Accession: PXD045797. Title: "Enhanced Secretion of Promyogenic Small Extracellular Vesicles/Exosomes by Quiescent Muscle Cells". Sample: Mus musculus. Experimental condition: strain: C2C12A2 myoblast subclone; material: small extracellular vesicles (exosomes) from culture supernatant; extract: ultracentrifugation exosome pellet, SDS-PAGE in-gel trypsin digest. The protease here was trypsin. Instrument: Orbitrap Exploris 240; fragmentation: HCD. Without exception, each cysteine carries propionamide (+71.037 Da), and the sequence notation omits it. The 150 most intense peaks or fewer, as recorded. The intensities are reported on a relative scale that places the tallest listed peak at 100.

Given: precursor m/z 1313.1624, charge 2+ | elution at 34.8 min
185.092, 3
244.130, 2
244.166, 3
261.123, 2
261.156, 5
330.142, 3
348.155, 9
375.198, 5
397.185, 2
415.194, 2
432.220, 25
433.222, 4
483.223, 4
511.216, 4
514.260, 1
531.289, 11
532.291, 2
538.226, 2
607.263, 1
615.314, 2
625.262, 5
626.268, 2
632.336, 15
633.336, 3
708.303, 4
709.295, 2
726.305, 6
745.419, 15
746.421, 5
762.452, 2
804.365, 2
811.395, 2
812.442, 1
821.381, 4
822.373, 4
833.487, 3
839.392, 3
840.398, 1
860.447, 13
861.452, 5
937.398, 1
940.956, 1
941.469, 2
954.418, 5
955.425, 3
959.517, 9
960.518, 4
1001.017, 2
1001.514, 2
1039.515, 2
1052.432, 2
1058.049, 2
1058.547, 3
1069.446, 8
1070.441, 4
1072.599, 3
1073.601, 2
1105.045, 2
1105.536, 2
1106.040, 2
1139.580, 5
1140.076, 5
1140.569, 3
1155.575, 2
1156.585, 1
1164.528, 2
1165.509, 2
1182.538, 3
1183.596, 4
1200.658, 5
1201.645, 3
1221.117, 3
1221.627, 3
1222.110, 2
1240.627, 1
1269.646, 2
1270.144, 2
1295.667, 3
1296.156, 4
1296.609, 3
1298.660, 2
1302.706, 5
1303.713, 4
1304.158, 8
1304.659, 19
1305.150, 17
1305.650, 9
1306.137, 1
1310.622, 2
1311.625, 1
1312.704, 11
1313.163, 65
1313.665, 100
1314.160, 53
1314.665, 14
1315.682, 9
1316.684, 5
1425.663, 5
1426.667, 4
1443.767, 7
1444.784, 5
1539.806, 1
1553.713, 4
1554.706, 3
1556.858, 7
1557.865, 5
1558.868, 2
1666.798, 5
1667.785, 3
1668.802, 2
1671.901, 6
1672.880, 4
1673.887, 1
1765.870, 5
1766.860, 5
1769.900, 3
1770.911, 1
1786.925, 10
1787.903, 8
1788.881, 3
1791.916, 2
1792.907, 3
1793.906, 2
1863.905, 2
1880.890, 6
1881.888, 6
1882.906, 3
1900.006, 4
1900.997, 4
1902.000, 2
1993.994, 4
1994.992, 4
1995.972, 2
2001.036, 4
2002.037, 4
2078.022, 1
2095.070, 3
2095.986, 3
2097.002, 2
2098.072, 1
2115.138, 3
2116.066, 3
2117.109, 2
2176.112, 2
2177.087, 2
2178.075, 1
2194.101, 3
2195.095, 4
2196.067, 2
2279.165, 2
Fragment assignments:
| m/z | ion |
|---|---|
| 185.092 | b2 |
| 244.130 | y2-NH3 |
| 261.123 | int(PY) |
| 261.156 | y2 |
| 330.142 | b3-H2O |
| 348.155 | b3 |
| 375.198 | y3 |
| 415.194 | y4-NH3 |
| 432.220 | y4 |
| 433.222 | y4 isotope |
| 483.223 | a4 |
| 511.216 | b4 |
| 514.260 | y5-NH3 |
| 531.289 | y5 |
| 532.291 | y5 isotope |
| 538.226 | int(PYYN) |
| 615.314 | y6-NH3 |
| 625.262 | b5 |
| 626.268 | b5 isotope |
| 632.336 | y6 |
| 633.336 | y6 isotope |
| 708.303 | b6-H2O |
| 726.305 | b6 |
| 745.419 | y7 |
| 746.421 | y7 isotope |
| 811.395 | a7 |
| 821.381 | b7-H2O |
| 822.373 | b7-NH3 |
| 839.392 | b7 |
| 840.398 | b7 isotope |
| 860.447 | y8 |
| 861.452 | y8 isotope |
| 937.398 | b8-NH3 |
| 940.956 | b16 2+ |
| 954.418 | b8 |
| 955.425 | b8 isotope |
| 959.517 | y9 |
| 960.518 | y9 isotope |
| 1001.017 | y18 2+ |
| 1001.514 | y18 2+ isotope |
| 1039.515 | b18-NH3 2+ |
| 1052.432 | b9-NH3 |
| 1058.049 | y19 2+ |
| 1058.547 | y19 2+ isotope |
| 1069.446 | b9 |
| 1070.441 | b9 isotope |
| 1072.599 | y10 |
| 1073.601 | y10 isotope |
| 1139.580 | y20 2+ |
| 1140.076 | y20 2+ isotope |
| 1140.569 | y20 2+ 2nd isotope |
| 1164.528 | b10-H2O |
| 1165.509 | b10-NH3 |
| 1182.538 | b10 |
| 1200.658 | y11 |
| 1221.117 | y21 2+ |
| 1221.627 | y21 2+ isotope |
| 1269.646 | y22 2+ |
| 1270.144 | y22 2+ isotope |
| 1298.660 | y12-NH3 |
| 1304.158 | parent-H2O 2+ |
| 1304.659 | parent-NH3 2+ |
| 1305.150 | parent-NH3 2+ isotope |
| 1305.650 | parent-NH3 2+ 2nd isotope |
| 1310.622 | b11 |
| 1311.625 | b11 isotope |
| 1313.163 | parent 2+ |
| 1313.665 | parent 2+ isotope |
| 1314.160 | parent 2+ 2nd isotope |
| 1314.665 | parent 2+ 3rd isotope |
| 1425.663 | b12 |
| 1426.667 | b12 isotope |
| 1443.767 | y13 |
| 1553.713 | b13 |
| 1554.706 | b13 isotope |
| 1556.858 | y14 |
| 1557.865 | y14 isotope |
| 1558.868 | y14 2nd isotope |
| 1666.798 | b14 |
| 1671.901 | y15 |
| 1765.870 | b15 |
| 1766.860 | b15 isotope |
| 1769.900 | y16-NH3 |
| 1770.911 | y16-NH3 isotope |
| 1786.925 | y16 |
| 1880.890 | b16 |
| 1881.888 | b16 isotope |
| 1882.906 | b16 2nd isotope |
| 1900.006 | y17 |
| 1900.997 | y17 isotope |
| 1902.000 | y17 2nd isotope |
| 1993.994 | b17 |
| 1994.992 | b17 isotope |
| 2001.036 | y18 |
| 2002.037 | y18 isotope |
| 2098.072 | y19-NH3 |
| 2177.087 | b19-NH3 |
| 2178.075 | b19-NH3 isotope |
| 2194.101 | b19 |
| 2195.095 | b19 isotope |
Assignment: SPYYNTIDDLKDQIVDLTVGNNK
Match probability: 0.90
PTMs: none
Formula: C115H181N29O41
Precursor error: +5.1 ppm
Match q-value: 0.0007
From protein: Keratin, type I cytoskeletal 9 (KRT9, P35527)
Protein positions: 202-224
Species: Homo sapiens